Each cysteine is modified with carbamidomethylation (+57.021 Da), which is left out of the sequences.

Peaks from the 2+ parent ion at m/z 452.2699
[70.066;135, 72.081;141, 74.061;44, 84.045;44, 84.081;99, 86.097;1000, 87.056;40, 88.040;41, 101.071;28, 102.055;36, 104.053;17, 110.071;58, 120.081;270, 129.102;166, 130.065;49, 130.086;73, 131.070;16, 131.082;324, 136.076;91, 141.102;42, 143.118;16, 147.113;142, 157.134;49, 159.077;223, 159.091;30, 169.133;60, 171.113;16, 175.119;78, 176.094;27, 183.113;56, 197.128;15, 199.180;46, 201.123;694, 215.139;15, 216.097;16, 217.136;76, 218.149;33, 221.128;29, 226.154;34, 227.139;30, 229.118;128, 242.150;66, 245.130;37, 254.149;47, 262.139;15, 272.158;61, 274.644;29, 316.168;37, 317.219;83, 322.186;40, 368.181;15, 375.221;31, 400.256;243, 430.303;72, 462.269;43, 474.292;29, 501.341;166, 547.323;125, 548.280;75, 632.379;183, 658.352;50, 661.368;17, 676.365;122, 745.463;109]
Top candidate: SALMALGLK
Match probability: 0.99
Chemical formula: C40H74N10O11S; Monoisotopic mass: 902.5259 Da; Error: -0.7 ppm; Share of listed intensity explained: 48%; Backbone bonds with an ion: 6 of 8; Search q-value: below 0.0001; From protein: Matrin-type domain-containing protein (100121747, A0A7M7G6S8); Taxon: Nasonia vitripennis; Order not fixed by the main ion series: S1-A2, G7-L8
Interpreted peaks:
[70.066;135 <unassigned>, 72.081;141 <unassigned>, 74.061;44 <unassigned>, 84.045;44 <unassigned>, 84.081;99 <K-NH3 immonium>, 86.097;1000 <L/I immonium>, 87.056;40 <unassigned>, 88.040;41 <unassigned>, 101.071;28 <unassigned>, 102.055;36 <unassigned>, 104.053;17 <M immonium>, 110.071;58 <unassigned>, 120.081;270 <unassigned>, 129.102;166 <y1-H2O+>, 130.065;49 <unassigned>, 130.086;73 <y1-NH3+>, 131.070;16 <unassigned>, 131.082;324 <a2+>, 136.076;91 <unassigned>, 141.102;42 <unassigned>, 143.118;16 <LG-CO internal>, 147.113;142 <y1+>, 157.134;49 <unassigned>, 159.077;223 <b2+>, 159.091;30 <unassigned>, 169.133;60 <unassigned>, 171.113;16 <LG internal>, 175.119;78 <unassigned>, 176.094;27 <unassigned>, 183.113;56 <unassigned>, 197.128;15 <unassigned>, 199.180;46 <unassigned>, 201.123;694 <unassigned>, 215.139;15 <unassigned>, 216.097;16 <unassigned>, 217.136;76 <LM-CO internal>, 218.149;33 <unassigned>, 221.128;29 <unassigned>, 226.154;34 <unassigned>, 227.139;30 <unassigned>, 229.118;128 <unassigned>, 242.150;66 <ALG internal>, 245.130;37 <LM internal>, 254.149;47 <b3-H2O+>, 262.139;15 <unassigned>, 272.158;61 <b3+>, 274.644;29 <unassigned>, 316.168;37 <ALM internal>, 317.219;83 <y3+>, 322.186;40 <unassigned>, 368.181;15 <unassigned>, 375.221;31 <unassigned>, 400.256;243 <unassigned>, 430.303;72 <y4+>, 462.269;43 <unassigned>, 474.292;29 <unassigned>, 501.341;166 <y5+>, 547.323;125 <unassigned>, 548.280;75 <unassigned>, 632.379;183 <y6+>, 658.352;50 <unassigned>, 661.368;17 <unassigned>, 676.365;122 <unassigned>, 745.463;109 <y7+>]

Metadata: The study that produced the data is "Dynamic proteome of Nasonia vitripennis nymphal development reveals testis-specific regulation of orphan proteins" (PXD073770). This sample is of Nasonia vitripennis origin. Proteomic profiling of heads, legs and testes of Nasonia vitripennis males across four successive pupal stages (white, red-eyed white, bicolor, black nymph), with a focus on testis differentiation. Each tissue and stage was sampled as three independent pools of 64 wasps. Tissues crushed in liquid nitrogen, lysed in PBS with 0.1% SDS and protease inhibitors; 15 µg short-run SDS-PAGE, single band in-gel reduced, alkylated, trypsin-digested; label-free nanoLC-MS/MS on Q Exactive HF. Cleaved with trypsin. The mass spectrometer was Q Exactive HF.